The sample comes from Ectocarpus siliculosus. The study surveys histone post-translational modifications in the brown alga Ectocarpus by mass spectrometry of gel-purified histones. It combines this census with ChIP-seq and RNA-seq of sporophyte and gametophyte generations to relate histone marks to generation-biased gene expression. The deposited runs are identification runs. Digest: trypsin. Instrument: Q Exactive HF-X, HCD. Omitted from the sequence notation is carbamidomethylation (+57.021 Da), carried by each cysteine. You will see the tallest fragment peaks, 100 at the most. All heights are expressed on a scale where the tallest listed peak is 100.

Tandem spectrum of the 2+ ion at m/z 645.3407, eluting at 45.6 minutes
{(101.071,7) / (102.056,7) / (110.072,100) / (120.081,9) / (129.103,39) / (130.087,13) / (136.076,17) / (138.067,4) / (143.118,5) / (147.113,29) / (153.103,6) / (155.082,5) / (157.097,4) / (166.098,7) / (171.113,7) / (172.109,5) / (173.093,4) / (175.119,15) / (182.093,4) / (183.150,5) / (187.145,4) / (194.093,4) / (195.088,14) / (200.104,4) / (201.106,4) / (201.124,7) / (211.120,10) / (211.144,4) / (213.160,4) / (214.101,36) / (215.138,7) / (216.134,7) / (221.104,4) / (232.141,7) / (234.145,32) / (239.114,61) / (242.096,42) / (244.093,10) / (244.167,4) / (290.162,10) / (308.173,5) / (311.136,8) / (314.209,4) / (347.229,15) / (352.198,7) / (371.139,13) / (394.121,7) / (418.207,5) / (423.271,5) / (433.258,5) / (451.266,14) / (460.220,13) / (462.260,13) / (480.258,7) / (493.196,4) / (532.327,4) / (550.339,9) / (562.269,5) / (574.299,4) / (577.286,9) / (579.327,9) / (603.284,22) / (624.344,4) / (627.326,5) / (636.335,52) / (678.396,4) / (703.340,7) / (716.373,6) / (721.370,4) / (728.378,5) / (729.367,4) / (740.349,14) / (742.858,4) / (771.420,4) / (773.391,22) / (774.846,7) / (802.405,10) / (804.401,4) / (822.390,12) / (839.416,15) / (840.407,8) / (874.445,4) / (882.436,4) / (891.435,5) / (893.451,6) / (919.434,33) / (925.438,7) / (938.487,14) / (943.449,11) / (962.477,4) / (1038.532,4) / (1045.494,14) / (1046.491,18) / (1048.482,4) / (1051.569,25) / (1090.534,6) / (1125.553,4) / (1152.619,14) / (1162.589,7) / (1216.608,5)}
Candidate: HTLVVYDDLSK (prob. 0.99)
Modifications: none; Molecular formula: C58H92N14O19; Precursor error: +0.4 ppm; Protein: ATP synthase subunit alpha, chloroplastic (atpA, D1J797); Residues: 254-264; Measured neutral mass: 1288.667 Da; Order not shown by the fragments: none
Peaks accounted for: y1 +K = 147.113, y2 +S = 234.145, y3 +L = 347.229, y4 +D = 462.260, y5 +D = 577.286, y6 +Y = 740.349, y7 +V = 839.416, y8 +V = 938.487, y9 +L = 1051.569, y10 +T = 1152.619, b2 +HT = 239.114, b3 +L = 352.198, b4 +V = 451.266, b5 +V = 550.339, b8 +YDD = 943.449, y1-H2O = 129.103, y1-NH3 = 130.087, y2-H2O = 216.134, y7-NH3 = 822.390, b2-H2O = 221.104, b4-H2O = 433.258, b5-H2O = 532.327, b8-H2O = 925.438, b9-H2O = 1038.532, b10-H2O = 1125.553, a2 = 211.120, a4 = 423.271, parent-H2O^2 = 636.335, int. TL-CO = 187.145, int. LS = 201.124, int. LV = 213.160, int. TL = 215.138, int. TLV = 314.209, int. VYDD = 493.196, imm H = 110.072, imm Y = 136.076